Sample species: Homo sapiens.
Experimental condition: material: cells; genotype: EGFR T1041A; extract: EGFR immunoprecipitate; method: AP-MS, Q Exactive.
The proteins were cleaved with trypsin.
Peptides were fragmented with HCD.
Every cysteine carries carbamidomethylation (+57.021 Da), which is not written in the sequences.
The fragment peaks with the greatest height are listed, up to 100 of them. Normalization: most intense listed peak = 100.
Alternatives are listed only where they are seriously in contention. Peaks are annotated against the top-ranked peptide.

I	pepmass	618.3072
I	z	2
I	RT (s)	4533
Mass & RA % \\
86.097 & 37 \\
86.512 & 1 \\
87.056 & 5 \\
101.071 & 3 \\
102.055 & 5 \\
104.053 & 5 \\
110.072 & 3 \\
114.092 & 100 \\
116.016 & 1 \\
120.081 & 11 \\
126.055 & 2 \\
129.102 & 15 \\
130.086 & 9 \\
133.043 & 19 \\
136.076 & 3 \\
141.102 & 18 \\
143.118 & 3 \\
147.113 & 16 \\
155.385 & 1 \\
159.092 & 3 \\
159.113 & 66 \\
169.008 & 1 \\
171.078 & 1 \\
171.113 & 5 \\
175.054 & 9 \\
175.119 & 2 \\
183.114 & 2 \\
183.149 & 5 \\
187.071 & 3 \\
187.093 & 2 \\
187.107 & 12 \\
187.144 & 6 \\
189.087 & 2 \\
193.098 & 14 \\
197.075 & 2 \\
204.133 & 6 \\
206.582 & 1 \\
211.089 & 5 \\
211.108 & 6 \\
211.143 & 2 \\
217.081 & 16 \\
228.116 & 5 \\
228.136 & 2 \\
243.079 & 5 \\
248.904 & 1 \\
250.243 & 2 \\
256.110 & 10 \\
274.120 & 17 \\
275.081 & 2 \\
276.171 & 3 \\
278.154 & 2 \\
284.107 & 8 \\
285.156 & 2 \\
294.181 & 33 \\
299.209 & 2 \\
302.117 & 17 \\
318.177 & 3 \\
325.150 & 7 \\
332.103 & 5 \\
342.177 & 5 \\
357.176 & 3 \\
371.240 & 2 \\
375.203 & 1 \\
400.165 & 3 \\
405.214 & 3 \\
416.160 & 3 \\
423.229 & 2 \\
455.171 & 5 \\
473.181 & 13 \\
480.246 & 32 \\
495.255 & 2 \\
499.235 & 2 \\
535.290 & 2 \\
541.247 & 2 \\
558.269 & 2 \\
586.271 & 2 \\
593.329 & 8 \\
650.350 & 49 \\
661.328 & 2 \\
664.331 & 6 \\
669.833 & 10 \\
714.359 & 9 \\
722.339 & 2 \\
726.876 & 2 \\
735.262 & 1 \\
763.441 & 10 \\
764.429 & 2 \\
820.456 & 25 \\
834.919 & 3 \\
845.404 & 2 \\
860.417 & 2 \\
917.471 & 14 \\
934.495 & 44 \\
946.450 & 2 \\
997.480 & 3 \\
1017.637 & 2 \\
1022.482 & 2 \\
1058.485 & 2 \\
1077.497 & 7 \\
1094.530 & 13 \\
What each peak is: imm L/I 86.097 | imm N 87.056 | imm E 102.055 | a1 114.092 | imm F 120.081 | y1-18 129.102 | y1-17 130.086 | imm C(cam) 133.043 | int(GI-28) 143.118 | y1 147.113 | int(GI) 171.113 | int(GE) 187.071 | int(GIG) 228.136 | a2 274.120 | int(CN) 275.081 | y2-18 276.171 | b2-18 284.107 | int(NGI) 285.156 | y2 294.181 | b2 302.117 | int(CNG) 332.103 | int(NGIG) 342.177 | int(GIGE) 357.176 | y3-18 405.214 | b3 416.160 | b4-18 455.171 | b4 473.181 | y4 480.246 | y5 593.329 | y6 650.350 | y7 763.441 | y8 820.456 | y9-17 917.471 | y9 934.495 | y10-17 1077.497 | y10 1094.530
Peptide call: (ac)-VCNGIGIGEFK (very high, 99%)
Mods: acetylation on the N-terminus | Bonds covered: 9 of 10 | Organism: Homo sapiens | Measured neutral mass: 1234.600 Da | Order taken from the database: G8-E9